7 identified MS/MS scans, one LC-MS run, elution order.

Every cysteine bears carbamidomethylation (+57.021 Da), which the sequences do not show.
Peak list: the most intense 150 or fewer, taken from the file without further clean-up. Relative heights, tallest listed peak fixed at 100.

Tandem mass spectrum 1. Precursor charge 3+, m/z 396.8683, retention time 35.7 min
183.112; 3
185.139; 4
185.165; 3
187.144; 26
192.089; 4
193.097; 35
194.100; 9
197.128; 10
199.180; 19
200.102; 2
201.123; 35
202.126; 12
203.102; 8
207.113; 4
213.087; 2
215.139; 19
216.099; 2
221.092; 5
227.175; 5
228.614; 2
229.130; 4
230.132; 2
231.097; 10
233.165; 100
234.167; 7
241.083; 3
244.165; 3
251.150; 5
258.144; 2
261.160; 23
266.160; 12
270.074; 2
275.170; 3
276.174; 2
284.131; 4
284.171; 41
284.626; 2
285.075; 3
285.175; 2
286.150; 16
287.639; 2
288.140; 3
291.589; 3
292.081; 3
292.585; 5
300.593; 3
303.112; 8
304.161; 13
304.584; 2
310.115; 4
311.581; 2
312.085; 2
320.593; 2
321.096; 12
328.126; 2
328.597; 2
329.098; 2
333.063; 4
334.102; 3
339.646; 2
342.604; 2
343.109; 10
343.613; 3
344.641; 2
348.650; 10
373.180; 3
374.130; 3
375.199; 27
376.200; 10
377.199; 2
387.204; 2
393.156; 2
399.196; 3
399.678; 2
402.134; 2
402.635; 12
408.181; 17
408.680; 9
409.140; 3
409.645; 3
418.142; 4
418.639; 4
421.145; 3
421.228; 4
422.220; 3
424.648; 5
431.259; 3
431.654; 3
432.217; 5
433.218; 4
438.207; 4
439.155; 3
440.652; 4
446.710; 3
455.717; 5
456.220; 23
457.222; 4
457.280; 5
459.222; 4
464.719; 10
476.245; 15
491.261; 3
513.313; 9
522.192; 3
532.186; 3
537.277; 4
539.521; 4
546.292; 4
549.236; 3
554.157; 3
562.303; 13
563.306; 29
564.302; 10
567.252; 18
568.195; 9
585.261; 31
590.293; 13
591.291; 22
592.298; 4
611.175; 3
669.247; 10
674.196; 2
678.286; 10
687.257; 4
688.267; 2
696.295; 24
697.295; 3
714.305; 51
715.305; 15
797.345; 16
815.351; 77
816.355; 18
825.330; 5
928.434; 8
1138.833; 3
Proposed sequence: FILTEEGDHK (prob. 99%)
Fragment ions:
- 187.144: int(LT-CO)
- 197.128: int(LT-H2O)
- 199.180: int(IL-CO)
- 200.102: y3(2+)
- 203.102: int(TE-CO)
- 213.087: int(TE-H2O)
- 215.139: int(LT)
- 227.175: int(IL)
- 228.614: y4(2+)
- 231.097: int(TE)
- 233.165: a2
- 234.167: a2+i
- 261.160: b2
- 266.160: y2-H2O
- 284.131: y5-H2O(2+)
- 284.171: y2
- 285.175: y2+i
- 310.115: int(GDH)
- 348.650: y6-H2O(2+)
- 399.196: y3
- 408.181: y7(2+)
- 408.680: y7(2+)+i
- 438.207: y4-H2O
- 439.155: int(EGDH)
- 455.717: y8-H2O(2+)
- 456.220: y4
- 457.222: y4+i
- 457.280: b4-H2O
- 464.719: y8(2+)
- 567.252: y5-H2O
- 585.261: y5
- 696.295: y6-H2O
- 697.295: y6-H2O+i
- 714.305: y6
- 715.305: y6+i
- 797.345: y7-H2O
- 815.351: y7
- 816.355: y7+i
- 928.434: y8

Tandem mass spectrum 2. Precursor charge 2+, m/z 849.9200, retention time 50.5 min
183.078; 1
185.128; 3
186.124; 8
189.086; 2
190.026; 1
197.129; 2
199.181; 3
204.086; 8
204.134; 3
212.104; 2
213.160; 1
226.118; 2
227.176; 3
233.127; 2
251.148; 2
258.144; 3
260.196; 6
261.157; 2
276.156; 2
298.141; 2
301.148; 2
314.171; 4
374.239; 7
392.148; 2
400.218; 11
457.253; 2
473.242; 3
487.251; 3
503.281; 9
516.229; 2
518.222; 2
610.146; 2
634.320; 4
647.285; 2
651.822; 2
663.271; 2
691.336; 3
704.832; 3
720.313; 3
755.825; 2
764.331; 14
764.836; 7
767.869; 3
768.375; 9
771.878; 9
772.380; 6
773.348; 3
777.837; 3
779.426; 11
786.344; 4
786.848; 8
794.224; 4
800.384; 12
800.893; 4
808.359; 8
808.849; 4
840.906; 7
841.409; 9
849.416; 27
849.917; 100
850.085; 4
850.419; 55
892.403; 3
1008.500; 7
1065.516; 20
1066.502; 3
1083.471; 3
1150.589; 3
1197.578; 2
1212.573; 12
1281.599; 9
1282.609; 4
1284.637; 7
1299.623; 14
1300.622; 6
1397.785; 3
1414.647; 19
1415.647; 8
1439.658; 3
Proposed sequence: VGKDSFGNDYIENLK (prob. 99%)
Fragment ions:
- 186.124: int(GK)
- 260.196: y2
- 301.148: int(GKD)
- 374.239: y3
- 400.218: b4
- 487.251: b5
- 503.281: y4
- 634.320: b6
- 691.336: b7
- 767.869: b14-H2O(2+)
- 771.878: y13(2+)
- 772.380: y13(2+)+i
- 779.426: y6
- 800.384: y14(2+)
- 800.893: y14(2+)+i
- 840.906: p-H2O(2+)
- 841.409: p-NH3(2+)
- 849.917: p(2+)
- 850.419: p(2+)+i
- 1008.500: y8
- 1065.516: y9
- 1083.471: b10
- 1212.573: y10
- 1281.599: y11-H2O
- 1282.609: y11-H2O+i
- 1299.623: y11
- 1300.622: y11+i
- 1414.647: y12
- 1415.647: y12+i
- 1439.658: b13

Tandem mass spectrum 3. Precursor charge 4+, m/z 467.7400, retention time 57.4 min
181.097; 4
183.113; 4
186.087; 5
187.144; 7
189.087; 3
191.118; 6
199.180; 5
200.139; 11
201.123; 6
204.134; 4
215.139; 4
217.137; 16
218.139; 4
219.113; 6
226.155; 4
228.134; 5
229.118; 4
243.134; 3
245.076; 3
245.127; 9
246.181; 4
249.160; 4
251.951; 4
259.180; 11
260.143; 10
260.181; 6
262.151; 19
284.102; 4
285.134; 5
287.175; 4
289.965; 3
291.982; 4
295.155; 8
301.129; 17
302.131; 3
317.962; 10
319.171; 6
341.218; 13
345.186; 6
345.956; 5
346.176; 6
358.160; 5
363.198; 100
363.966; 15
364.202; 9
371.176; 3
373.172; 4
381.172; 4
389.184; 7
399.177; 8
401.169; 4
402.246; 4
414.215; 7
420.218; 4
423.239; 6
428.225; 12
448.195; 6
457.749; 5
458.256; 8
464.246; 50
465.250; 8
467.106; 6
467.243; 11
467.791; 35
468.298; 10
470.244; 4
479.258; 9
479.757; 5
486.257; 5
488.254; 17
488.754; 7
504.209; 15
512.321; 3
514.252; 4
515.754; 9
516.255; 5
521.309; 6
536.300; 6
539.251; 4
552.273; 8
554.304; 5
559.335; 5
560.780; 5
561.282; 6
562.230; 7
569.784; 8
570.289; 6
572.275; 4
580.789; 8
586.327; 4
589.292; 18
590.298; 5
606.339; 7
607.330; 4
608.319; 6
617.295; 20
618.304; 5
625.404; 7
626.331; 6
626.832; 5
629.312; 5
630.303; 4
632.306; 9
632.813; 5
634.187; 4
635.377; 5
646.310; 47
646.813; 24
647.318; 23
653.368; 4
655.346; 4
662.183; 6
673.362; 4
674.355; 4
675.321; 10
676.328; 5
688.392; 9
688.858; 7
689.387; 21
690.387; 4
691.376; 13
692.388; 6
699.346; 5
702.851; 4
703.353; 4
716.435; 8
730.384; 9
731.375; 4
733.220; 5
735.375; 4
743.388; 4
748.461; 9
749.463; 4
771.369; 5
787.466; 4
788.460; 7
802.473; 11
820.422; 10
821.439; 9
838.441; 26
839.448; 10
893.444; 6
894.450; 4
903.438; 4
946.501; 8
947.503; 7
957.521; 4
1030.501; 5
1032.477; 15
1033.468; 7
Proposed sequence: MKEDILYHFNLTTSR (prob. 99%)
Fragment ions:
- 187.144: int(LT-CO)
- 189.087: int(TS)
- 200.139: int(NL-CO)
- 201.123: int(DI-CO)
- 215.139: int(LT)
- 228.134: int(NL)
- 229.118: int(DI)
- 245.076: int(ED)
- 245.127: y2-NH3
- 260.143: b2
- 262.151: y2
- 285.134: int(HF)
- 301.129: int(YH)
- 302.131: int(YH)+i
- 345.186: y3-H2O
- 346.176: y3-NH3
- 358.160: int(EDI)
- 363.198: y3
- 364.202: y3+i
- 371.176: b3-H2O
- 373.172: int(KED)
- 389.184: b3
- 399.177: int(HFN)
- 414.215: int(LYH)
- 448.195: int(YHF)
- 464.246: y4
- 465.250: y4+i
- 486.257: int(KEDI)
- 488.254: y8(2+)
- 488.754: y8(2+)+i
- 504.209: b4
- 515.754: b8(2+)
- 516.255: b8(2+)+i
- 560.780: y9-H2O(2+)
- 561.282: int(LYHF)
- 569.784: y9(2+)
- 570.289: y9(2+)+i
- 589.292: b9(2+)
- 617.295: b5
- 618.304: b5+i
- 626.331: y10(2+)
- 626.832: y10(2+)+i
- 646.310: b10(2+)
- 646.813: b10(2+)+i
- 647.318: b10(2+)+2i
- 673.362: y6-H2O
- 691.376: y6
- 702.851: b11(2+)
- 703.353: b11(2+)+i
- 730.384: b6
- 731.375: y12-H2O(2+)
- 820.422: y7-H2O
- 838.441: y7
- 839.448: y7+i
- 893.444: b7
- 894.450: b7+i
- 1030.501: b8

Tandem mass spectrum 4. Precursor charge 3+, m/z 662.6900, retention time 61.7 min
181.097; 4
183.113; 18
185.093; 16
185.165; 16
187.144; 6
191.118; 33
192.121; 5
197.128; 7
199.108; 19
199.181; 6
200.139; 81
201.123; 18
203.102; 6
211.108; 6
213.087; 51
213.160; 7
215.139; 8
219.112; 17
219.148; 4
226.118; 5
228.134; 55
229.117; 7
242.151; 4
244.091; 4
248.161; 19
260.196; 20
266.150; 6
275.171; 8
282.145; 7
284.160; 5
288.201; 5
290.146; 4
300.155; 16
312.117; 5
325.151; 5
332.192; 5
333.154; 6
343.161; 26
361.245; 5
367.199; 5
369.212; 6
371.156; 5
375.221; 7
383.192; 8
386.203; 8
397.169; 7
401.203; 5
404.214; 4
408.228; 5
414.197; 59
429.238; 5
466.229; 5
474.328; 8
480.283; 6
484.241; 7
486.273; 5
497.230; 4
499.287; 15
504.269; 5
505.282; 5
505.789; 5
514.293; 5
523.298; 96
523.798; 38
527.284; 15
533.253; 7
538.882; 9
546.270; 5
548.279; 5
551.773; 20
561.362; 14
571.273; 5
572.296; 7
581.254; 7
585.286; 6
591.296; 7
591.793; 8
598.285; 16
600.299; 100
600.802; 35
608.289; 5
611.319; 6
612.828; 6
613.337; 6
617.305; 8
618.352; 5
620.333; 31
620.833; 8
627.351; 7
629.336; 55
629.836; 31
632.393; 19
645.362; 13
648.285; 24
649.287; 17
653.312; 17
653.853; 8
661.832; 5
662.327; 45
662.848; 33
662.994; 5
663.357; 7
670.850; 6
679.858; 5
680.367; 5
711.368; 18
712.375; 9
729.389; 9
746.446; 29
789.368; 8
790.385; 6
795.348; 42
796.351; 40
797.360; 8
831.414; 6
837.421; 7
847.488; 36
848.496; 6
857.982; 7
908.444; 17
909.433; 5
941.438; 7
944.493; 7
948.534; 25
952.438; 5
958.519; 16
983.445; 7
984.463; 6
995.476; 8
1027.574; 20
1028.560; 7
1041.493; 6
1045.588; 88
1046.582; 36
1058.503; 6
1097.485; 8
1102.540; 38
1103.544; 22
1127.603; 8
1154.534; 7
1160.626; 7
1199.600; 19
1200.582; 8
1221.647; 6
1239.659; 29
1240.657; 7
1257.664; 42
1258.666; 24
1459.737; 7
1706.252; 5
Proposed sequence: NLDAITTPDPTTNASLLTK (prob. 99%)
Fragment ions:
- 181.097: int(TP-H2O)
- 183.113: int(SL-H2O)
- 185.093: int(PD-CO)
- 187.144: int(IT-CO)
- 197.128: int(IT-H2O)
- 199.108: int(TP)
- 200.139: a2
- 201.123: int(SL)
- 203.102: int(TT)
- 211.108: b2-NH3
- 213.087: int(PD)
- 215.139: int(IT)
- 228.134: b2
- 229.117: int(LD)
- 248.161: y2
- 300.155: int(LDA)
- 325.151: b3-H2O
- 343.161: b3
- 361.245: y3
- 386.203: a4
- 397.169: b4-NH3
- 401.203: int(DAIT)
- 414.197: b4
- 474.328: y4
- 499.287: a5
- 514.293: y10-H2O(2+)
- 523.298: y10(2+)
- 523.798: y10(2+)+i
- 527.284: b5
- 561.362: y5
- 572.296: y11-NH3(2+)
- 620.333: y12-H2O(2+)
- 620.833: y12-H2O(2+)+i
- 629.336: y12(2+)
- 629.836: y12(2+)+i
- 632.393: y6
- 670.850: y13-H2O(2+)
- 679.858: y13(2+)
- 711.368: b7-H2O
- 712.375: b7-H2O+i
- 729.389: b7
- 746.446: y7
- 847.488: y8
- 848.496: y8+i
- 948.534: y9
- 1027.574: y10-H2O
- 1028.560: y10-NH3
- 1045.588: y10
- 1160.626: y11
- 1239.659: y12-H2O
- 1240.657: y12-H2O+i
- 1257.664: y12
- 1258.666: y12+i
- 1459.737: y14

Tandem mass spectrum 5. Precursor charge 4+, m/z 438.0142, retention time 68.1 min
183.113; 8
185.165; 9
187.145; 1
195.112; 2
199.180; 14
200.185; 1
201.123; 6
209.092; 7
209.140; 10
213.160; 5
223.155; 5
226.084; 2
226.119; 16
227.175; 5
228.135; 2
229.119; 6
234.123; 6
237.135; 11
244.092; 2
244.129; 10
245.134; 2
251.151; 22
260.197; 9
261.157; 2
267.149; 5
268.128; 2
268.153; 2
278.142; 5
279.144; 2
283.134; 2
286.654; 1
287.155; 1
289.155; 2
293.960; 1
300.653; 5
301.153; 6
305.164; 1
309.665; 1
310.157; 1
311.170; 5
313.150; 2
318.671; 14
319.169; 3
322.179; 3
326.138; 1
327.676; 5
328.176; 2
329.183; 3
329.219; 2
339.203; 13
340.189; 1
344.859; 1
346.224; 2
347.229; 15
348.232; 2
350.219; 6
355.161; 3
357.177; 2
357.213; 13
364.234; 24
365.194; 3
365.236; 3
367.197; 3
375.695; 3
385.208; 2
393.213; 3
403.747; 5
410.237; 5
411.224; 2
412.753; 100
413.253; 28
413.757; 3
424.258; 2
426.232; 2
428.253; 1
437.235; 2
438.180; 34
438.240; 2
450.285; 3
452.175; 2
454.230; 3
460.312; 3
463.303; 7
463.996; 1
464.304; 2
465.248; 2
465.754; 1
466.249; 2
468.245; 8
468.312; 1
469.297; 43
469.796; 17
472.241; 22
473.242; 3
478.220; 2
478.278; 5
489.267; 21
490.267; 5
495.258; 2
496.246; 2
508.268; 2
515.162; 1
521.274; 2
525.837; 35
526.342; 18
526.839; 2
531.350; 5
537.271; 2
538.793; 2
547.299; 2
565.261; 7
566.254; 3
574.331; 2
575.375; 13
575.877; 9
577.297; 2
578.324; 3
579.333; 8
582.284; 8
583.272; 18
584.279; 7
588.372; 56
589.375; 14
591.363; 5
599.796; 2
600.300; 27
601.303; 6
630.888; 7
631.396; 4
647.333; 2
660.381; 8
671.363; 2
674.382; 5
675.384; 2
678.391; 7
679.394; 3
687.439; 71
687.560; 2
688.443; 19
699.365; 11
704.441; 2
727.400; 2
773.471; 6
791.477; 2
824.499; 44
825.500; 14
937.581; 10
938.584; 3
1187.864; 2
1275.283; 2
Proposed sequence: DKLDQVIIHVGALSLK (prob. 99%)
Fragment ions:
- 183.113: int(LS-H2O)
- 185.165: int(VI-CO)
- 199.180: int(II-CO)
- 200.185: int(II-CO)+i
- 201.123: int(LS)
- 209.140: int(HV-CO)
- 213.160: int(VI)
- 223.155: int(IH-CO)
- 226.119: b2-H2O
- 227.175: int(II)
- 228.135: int(QV)
- 229.119: int(LD)
- 237.135: int(HV)
- 244.092: int(DQ)
- 244.129: b2
- 245.134: b2+i
- 251.151: int(IH)
- 260.197: y2
- 300.653: b5(2+)
- 329.183: int(GALS)
- 329.219: a3
- 339.203: b3-H2O
- 340.189: b3-NH3
- 347.229: y3
- 348.232: y3+i
- 350.219: int(IHV)
- 357.177: int(LDQ)
- 357.213: b3
- 364.234: int(IIH)
- 365.194: int(HVGA)
- 365.236: int(IIH)+i
- 403.747: y8-H2O(2+)
- 412.753: y8(2+)
- 413.253: y8(2+)+i
- 413.757: y8(2+)+2i
- 454.230: b4-H2O
- 460.312: y4
- 463.303: int(VIIH)
- 464.304: int(VIIH)+i
- 469.297: y9(2+)
- 469.796: y9(2+)+i
- 472.241: b4
- 473.242: b4+i
- 525.837: y10(2+)
- 526.342: y10(2+)+i
- 526.839: y10(2+)+2i
- 531.350: y5
- 575.375: y11(2+)
- 575.877: y11(2+)+i
- 582.284: b5-H2O
- 583.272: b5-NH3
- 584.279: b5-NH3+i
- 588.372: y6
- 589.375: y6+i
- 600.300: b5
- 601.303: b5+i
- 630.888: y12-NH3(2+)
- 687.439: y7
- 688.443: y7+i
- 699.365: b6
- 824.499: y8
- 825.500: y8+i
- 937.581: y9
- 938.584: y9+i

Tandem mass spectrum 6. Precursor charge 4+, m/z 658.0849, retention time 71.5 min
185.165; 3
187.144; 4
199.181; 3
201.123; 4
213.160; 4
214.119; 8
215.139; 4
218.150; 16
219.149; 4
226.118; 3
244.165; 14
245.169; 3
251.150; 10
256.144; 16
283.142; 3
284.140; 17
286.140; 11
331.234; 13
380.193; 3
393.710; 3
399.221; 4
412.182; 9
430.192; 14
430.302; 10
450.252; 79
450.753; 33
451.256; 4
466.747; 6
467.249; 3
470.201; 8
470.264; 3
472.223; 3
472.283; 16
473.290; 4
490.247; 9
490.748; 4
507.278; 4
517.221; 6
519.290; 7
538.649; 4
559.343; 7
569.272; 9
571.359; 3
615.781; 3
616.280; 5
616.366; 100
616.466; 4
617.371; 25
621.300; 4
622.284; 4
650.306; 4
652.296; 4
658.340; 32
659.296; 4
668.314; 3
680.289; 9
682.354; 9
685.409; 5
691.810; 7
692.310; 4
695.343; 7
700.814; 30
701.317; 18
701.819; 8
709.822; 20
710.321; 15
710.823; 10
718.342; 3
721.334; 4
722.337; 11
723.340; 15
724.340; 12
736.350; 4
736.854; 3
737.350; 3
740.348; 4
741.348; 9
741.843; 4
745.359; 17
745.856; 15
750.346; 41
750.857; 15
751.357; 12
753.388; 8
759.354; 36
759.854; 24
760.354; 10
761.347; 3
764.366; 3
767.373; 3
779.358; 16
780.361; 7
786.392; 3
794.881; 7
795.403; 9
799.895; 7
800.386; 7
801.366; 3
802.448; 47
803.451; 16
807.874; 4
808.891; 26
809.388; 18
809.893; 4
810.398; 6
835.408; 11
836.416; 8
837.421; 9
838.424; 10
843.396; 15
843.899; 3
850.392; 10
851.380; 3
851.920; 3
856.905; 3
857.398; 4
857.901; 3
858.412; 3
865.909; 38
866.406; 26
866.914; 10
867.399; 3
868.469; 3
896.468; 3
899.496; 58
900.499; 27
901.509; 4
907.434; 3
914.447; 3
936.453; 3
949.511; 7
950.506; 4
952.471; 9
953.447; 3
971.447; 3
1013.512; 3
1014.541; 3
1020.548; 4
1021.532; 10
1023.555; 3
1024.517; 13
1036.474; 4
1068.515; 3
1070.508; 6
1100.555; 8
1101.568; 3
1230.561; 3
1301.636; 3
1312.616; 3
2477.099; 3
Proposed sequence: DDKASYVAWGHSTVVNPWGEVLAK (prob. 99%)
Fragment ions:
- 185.165: int(VL-CO)
- 201.123: y2-NH3
- 213.160: int(VL)
- 214.119: int(VN)
- 218.150: y2
- 256.144: int(PW-CO)
- 284.140: int(PW)
- 286.140: int(GEV)
- 331.234: y3
- 399.221: int(GEVL)
- 412.182: b4-H2O
- 430.192: b4
- 430.302: y4
- 450.252: y8(2+)
- 450.753: y8(2+)+i
- 451.256: y8(2+)+2i
- 470.201: int(PWGE)
- 507.278: y9(2+)
- 517.221: b5
- 559.343: y5
- 569.272: int(PWGEV)
- 615.781: b11(2+)
- 616.366: y6
- 617.371: y6+i
- 652.296: a6
- 680.289: b6
- 682.354: int(PWGEVL)
- 700.814: b13-H2O(2+)
- 701.317: b13-H2O(2+)+i
- 701.819: b13-H2O(2+)+2i
- 709.822: b13(2+)
- 710.321: b13(2+)+i
- 710.823: b13(2+)+2i
- 750.346: b14-H2O(2+)
- 751.357: a7
- 759.354: b14(2+)
- 759.854: b14(2+)+i
- 760.354: b14(2+)+2i
- 761.347: b7-H2O
- 779.358: b7
- 780.361: b7+i
- 802.448: y7
- 803.451: y7+i
- 808.891: b15(2+)
- 809.388: b15(2+)+i
- 809.893: b15(2+)+2i
- 810.398: b15(2+)+3i
- 850.392: b8
- 856.905: b16-H2O(2+)
- 857.398: b16-NH3(2+)
- 857.901: b16-NH3(2+)+i
- 865.909: b16(2+)
- 866.406: b16(2+)+i
- 866.914: b16(2+)+2i
- 899.496: y8
- 900.499: y8+i
- 901.509: y8+2i
- 914.447: b17(2+)
- 1036.474: b9
- 1100.555: y20(2+)
- 1230.561: b11

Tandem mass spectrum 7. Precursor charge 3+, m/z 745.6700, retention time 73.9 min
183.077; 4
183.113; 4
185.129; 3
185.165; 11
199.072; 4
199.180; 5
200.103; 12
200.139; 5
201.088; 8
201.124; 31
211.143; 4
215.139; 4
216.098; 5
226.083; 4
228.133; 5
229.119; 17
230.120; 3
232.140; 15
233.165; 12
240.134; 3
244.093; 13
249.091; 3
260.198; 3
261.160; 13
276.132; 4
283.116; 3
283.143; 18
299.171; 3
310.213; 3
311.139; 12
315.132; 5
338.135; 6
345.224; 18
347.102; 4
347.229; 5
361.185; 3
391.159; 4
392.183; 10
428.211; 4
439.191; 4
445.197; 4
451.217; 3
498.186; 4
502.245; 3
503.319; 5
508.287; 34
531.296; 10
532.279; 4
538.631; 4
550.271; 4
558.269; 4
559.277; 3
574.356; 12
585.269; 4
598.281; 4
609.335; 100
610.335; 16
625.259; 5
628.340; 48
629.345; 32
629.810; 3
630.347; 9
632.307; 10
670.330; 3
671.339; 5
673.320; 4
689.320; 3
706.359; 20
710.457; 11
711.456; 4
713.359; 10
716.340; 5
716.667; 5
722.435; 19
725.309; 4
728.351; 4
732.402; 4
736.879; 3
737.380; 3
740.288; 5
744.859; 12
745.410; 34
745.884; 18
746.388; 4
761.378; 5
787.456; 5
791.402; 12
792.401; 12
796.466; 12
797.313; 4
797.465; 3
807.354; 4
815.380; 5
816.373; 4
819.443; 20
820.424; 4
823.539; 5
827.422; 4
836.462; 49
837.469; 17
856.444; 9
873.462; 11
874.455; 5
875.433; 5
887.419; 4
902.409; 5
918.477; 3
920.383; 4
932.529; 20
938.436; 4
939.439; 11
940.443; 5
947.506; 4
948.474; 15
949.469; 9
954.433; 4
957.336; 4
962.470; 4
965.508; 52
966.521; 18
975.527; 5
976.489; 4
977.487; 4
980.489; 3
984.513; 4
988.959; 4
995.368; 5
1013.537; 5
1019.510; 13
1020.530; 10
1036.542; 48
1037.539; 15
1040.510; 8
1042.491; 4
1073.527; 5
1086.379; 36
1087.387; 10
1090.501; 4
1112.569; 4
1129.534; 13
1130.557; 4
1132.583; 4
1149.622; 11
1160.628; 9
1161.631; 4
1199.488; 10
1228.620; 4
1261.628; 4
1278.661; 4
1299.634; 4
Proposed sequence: YFQDADGCELAENITYLGR (prob. 99%)
Fragment ions:
- 183.077: int(AE-H2O)
- 185.129: int(LA)
- 200.139: int(NI-CO)
- 201.088: int(AE)
- 215.139: int(IT)
- 216.098: int(QD-CO)
- 228.133: int(NI)
- 232.140: y2
- 244.093: int(QD)
- 276.132: int(FQ)
- 283.143: a2
- 311.139: b2
- 315.132: int(QDA)
- 345.224: y3
- 347.102: int(GCE)
- 391.159: int(FQD)
- 428.211: int(LAEN)
- 439.191: b3
- 508.287: y4
- 609.335: y5
- 610.335: y5+i
- 625.259: b5
- 740.288: b6
- 797.313: b7
- 819.443: y7-NH3
- 836.462: y7
- 837.469: y7+i
- 948.474: y8-NH3
- 954.433: y17-NH3(2+)
- 957.336: b8
- 965.508: y8
- 1019.510: y9-NH3
- 1036.542: y9
- 1037.539: y9+i
- 1086.379: b9
- 1087.387: b9+i
- 1149.622: y10
- 1261.628: y11-NH3
- 1278.661: y11

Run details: The specimen is from Homo sapiens. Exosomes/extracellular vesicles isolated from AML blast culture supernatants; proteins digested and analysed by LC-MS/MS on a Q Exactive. Experimental condition: material: exosomes (extracellular vesicles) from AML blasts; clinical group: acute myeloid leukemia; method: LC-MS/MS, Q Exactive. The peptides result from digestion with trypsin. Fragmentation type: HCD.